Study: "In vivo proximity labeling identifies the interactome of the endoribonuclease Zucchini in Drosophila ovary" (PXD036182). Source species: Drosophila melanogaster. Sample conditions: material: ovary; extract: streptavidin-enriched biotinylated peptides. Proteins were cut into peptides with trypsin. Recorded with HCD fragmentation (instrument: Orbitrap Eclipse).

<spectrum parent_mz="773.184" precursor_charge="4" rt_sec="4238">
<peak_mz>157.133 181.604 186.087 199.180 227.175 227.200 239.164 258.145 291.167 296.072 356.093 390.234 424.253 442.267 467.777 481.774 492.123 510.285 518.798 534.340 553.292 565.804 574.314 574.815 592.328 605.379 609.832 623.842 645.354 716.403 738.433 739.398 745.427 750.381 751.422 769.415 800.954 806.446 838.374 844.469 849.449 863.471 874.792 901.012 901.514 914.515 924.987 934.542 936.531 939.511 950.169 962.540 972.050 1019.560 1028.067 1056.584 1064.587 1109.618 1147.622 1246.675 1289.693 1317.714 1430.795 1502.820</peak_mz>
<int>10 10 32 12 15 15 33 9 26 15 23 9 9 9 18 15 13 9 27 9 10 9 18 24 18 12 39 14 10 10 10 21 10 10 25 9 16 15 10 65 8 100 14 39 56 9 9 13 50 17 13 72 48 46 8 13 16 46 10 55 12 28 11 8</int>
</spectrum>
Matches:
1. ILIH(cam)AGSGGVGQAAISVALAHGLTVFTTVGSK, probability 65%
Neutral mass: 3088.707 Da
Labelled peaks:
| m/z | ion |
|---|---|
| 186.09 | GQ internal |
| 199.18 | a2 |
| 227.18 | b2 |
| 258.15 | SVA internal |
| 291.17 | y3 |
| 390.23 | y4 |
| 481.77 | b10++ |
| 510.29 | b11++ |
| 534.34 | b4 |
| 565.80 | b12-NH3++ |
| 574.31 | b12++ |
| 574.82 | b12++ iso1 |
| 592.33 | y6 |
| 605.38 | b5 |
| 609.83 | b13++ |
| 623.84 | y12++ |
| 645.35 | b14++ |
| 739.40 | y7 |
| 751.42 | y15++ |
| 800.95 | y16++ |
| 806.45 | b8 |
| 844.47 | y17++ |
| 863.47 | b9 |
| 901.01 | y18++ |
| 901.51 | y18++ iso1 |
| 934.54 | a10 |
| 936.53 | y19++ |
| 939.51 | y9 |
| 962.54 | b10 |
| 972.05 | y20++ |
| 1019.56 | b11 |
| 1064.59 | y22++ |
| 1109.62 | y11 |
| 1147.62 | b12 |
| 1246.68 | y12 |
| 1289.69 | b14 |
| 1317.71 | y13 |
| 1430.80 | y14 |